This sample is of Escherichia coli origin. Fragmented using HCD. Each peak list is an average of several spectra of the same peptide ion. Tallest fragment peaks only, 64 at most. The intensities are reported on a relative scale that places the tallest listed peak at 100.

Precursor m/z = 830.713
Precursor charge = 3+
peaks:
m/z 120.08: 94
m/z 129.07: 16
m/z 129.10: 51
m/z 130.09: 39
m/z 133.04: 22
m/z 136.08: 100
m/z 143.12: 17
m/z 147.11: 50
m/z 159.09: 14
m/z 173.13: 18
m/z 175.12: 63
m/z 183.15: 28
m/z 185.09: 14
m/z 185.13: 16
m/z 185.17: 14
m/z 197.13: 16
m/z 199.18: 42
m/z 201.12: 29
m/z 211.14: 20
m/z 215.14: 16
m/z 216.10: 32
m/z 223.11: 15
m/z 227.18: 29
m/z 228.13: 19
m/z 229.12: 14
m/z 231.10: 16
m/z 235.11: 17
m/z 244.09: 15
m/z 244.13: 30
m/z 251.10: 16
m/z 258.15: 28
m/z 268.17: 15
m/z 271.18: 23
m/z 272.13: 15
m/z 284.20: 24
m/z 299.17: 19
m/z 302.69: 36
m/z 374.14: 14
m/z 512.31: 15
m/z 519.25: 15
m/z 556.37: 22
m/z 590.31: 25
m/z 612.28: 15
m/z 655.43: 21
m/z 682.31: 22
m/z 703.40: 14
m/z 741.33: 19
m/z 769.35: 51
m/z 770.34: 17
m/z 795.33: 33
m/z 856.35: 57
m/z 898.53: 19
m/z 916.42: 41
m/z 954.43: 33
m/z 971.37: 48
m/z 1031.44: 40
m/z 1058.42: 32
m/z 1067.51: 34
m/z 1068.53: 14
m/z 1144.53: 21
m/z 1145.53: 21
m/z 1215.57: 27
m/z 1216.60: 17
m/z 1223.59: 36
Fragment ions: 175.12 -> y1 +R, 519.25 -> y4 +EQS, 682.31 -> y5 +Y, 769.35 -> y6 +S, 916.42 -> y7 +F, 1031.44 -> y8 +D, 1144.53 -> y9 +L, 1215.57 -> y10 +A, 129.07 -> b2 +GA, 299.17 -> b4 +GL, 271.18 -> a4, 284.20 -> int. VAL, 374.14 -> int. PM[Oxidation]E, 120.08 -> immonium F, 136.08 -> immonium Y, 770.34 -> y6+i, 1145.53 -> y9+i
Ranked matches:
#1 GAGLQFNPM[Oxidation]EN[Deamidated]VALDFSYEQSR, 50%
#2 GAGLQFN[Deamidated]PM[Oxidation]ENVALDFSYEQSR, 40%
From protein: Outer membrane protein X (ompX, P0A917); Residues: 133-154; Protein's organism: Escherichia coli